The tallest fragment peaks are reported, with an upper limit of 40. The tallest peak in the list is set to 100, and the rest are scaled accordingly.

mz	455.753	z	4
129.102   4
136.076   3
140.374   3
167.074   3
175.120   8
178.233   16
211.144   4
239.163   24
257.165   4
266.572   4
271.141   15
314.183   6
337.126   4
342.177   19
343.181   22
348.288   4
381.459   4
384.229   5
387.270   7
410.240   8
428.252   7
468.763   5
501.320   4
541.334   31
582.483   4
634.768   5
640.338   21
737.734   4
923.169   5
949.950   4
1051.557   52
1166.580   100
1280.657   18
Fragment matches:
m/z 1166.580: y(9)
m/z 1051.557: y(8)
m/z 541.334: b(5)
m/z 640.338: y(10)^2
m/z 175.120: y(1)
m/z 410.240: b(4)-H2O
m/z 428.252: b(4)
m/z 387.270: y(3)
m/z 468.763: y(7)^2
m/z 257.165: y(2)-NH3
m/z 136.076: imm. Y
Best candidate: KLEGILDDRYTELVR, 99%
PTMs: none
Elemental formula: C80H134N22O26
Monoisotopic mass: 1818.9840 Da
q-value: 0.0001
Species: Trichoplusia ni
Measured neutral mass: 1818.983 Da

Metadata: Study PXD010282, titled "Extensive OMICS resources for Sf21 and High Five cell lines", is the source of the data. Species in the dataset: Spodoptera frugiperda and Trichoplusia ni. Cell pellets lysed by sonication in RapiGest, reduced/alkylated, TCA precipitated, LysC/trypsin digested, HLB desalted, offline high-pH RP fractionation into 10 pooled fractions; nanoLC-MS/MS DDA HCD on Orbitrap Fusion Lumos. Conditions of this sample: strain: High Five; material: cells; extract: tryptic peptides, high pH reversed-phase prefractionated; method: MaxQuant Andromeda peak list, HCD FTMS. Peptides were generated by digestion with trypsin. The software merged each recognised isotope cluster into one peak at charge 1.